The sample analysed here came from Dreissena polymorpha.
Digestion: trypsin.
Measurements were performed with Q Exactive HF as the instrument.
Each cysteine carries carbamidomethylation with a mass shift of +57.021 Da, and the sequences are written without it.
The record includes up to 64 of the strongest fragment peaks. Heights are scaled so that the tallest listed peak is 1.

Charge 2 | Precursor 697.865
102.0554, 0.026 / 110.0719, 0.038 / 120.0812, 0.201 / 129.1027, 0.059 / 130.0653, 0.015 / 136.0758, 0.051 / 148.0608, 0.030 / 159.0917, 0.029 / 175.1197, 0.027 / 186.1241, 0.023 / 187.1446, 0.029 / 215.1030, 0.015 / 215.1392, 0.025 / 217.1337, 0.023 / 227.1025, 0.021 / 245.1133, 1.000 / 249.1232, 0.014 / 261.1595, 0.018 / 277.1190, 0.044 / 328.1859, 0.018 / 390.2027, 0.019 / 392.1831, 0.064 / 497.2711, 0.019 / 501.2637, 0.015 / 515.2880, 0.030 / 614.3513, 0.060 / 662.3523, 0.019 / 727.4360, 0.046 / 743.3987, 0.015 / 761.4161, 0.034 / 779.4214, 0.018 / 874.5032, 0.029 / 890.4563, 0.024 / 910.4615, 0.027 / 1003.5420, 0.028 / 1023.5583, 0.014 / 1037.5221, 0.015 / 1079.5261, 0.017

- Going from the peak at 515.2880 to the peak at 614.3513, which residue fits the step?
  Difference 99.0633, in line with valine (V) (residue mass 99.0684).

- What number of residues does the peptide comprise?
  12 residues long.

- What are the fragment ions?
  immonium E (102.0554); immonium F (120.0812); y1 (148.0608); GK internal (186.1241); a2 (187.1446); DV internal (215.1030); b2 (215.1392); y2-H2O (227.1025); y2 (245.1133); FE-CO internal (249.1232); IF internal (261.1595); FE internal (277.1190); DVI internal (328.1859); IFE internal (390.2027); y3 (392.1831); b5-H2O (497.2711); b5 (515.2880); b6 (614.3513); b7 (727.4360); b8 (874.5032); b9 (1003.5420)

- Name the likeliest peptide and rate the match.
  #1 LTGKDVIFEFPE (99%)